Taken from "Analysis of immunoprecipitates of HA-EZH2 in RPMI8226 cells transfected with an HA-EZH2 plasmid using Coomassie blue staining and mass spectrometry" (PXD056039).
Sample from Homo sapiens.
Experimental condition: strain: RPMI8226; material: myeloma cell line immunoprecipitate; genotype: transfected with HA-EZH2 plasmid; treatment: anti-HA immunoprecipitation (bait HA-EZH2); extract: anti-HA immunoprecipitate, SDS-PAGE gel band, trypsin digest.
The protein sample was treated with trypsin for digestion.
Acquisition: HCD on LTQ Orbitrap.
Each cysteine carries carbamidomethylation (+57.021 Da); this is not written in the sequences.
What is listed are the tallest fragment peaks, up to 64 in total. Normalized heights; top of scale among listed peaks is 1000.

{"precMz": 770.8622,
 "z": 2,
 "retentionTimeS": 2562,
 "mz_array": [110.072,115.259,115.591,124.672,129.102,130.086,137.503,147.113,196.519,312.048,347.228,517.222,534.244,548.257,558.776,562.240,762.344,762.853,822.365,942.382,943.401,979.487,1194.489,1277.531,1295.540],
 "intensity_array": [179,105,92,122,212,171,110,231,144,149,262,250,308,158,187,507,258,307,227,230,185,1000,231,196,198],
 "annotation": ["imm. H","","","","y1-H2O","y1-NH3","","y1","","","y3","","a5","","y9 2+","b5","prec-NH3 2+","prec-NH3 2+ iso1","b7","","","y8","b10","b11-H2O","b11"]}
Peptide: [-17.0265]-QQANHPYWADTVK
Probability correct: 99%
Modified residues: cyclisation to pyroglutamate on the N-terminus; Monoisotopic mass: 1539.7106 Da; Error: -0.5 ppm; Explained intensity: 74%; Cleavages seen: 6 of 12; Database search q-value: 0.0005; Protein match: DNA topoisomerase 3-beta-1 (TOP3B, O95985); Species: Homo sapiens; Neutral mass: 1539.710 Da